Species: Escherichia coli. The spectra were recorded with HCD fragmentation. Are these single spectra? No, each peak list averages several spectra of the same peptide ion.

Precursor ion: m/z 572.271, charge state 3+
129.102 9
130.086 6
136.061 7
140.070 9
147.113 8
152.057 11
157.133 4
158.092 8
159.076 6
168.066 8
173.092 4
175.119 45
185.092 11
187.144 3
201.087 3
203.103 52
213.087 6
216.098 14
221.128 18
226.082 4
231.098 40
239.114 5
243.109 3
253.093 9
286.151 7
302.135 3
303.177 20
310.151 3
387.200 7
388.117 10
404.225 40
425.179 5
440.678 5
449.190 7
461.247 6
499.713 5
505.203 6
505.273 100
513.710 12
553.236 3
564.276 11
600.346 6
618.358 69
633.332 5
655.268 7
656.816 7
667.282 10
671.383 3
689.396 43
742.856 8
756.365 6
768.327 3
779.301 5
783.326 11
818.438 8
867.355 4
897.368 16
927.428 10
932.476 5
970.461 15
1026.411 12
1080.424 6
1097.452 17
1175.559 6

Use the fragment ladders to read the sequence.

The precursor has m/z 572.271 and charge 3+, which gives a neutral mass of 1713.791 Da.

y series from the C-terminal end, starting value H2O + H+ (19.018):
y1 175.119: +156.101 = R
y ion 303.177: +128.058 = a gap consistent with Q, or A + G
y ion 404.225: +101.048 = T
y ion 505.273: +101.048 = T
y ion 618.358: +113.085 = L/I
y ion 689.396: +71.038 = A
y ion 818.438: +129.042 = E
y ion 932.476: +114.038 = N
y ion 1175.559: +243.083 = a gap consistent with D + Q, or E + N, or G + W
Final y -> MH+: 539.24 = an unresolved gap

The b ions, taken from the N-terminus, build up from a proton (1.007):
b2 231.098: +230.091 = a gap consistent with E + T, or M + V
b3 302.135: +71.037 = A
b ion 655.268: +353.133 = an unresolved gap
b ion 783.326: +128.058 = Q
b ion 897.368: +114.042 = N
b ion 1026.411: +129.043 = E
b ion 1097.452: +71.041 = A

Given the precursor mass, the b ion at 302.135 and the y ion at 1175.559 break bonds that are 238.11 apart: a gap consistent with H + T
Given the precursor mass, the b ion at 655.268 and the y ion at 1175.559 break bonds that are 115.02 apart: D

What the steps support is <230.091>A<238.11>DQNEALTT<128.058>R; they leave the rest open. Read L as L or I.

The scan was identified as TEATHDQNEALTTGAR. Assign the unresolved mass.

- TE: calculated 230.090, observed 230.091
- TH: calculated 238.107, observed 238.11
- GA: calculated 128.059, observed 128.058
The whole peptide comes to 1713.792 Da, against 1713.791 measured.

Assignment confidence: 99%
Labelled peaks: 505.273 (y5+), 618.358 (y6+), 203.103 (a2+), 175.119 (y1+), 689.396 (y7+), 231.098 (b2+), 404.225 (y4+), 303.177 (y3+), 1097.452 (b10+), 897.368 (b8+), 513.710 (b9++), 1026.411 (b9+), 783.326 (b7+), 253.093 (internal HD), 742.856 (y14++), 818.438 (y8+), 158.092 (y1-NH3+), 387.200 (y4-NH3+), 655.268 (b6+), 656.816 (y12++), 286.151 (y3-NH3+), 449.190 (b8++), 213.087 (b2-H2O+), 600.346 (y6-H2O+), 1080.424 (b10-NH3+), 1175.559 (y11+), 159.076 (internal TG), 425.179 (internal ATHD), 932.476 (y9+), 440.678 (b8-NH3++), 239.114 (internal TH), 173.092 (internal AT), 302.135 (b3+), 310.151 (internal ATH), 243.109 (internal QN), 671.383 (y7-H2O+), 201.087 (internal EA)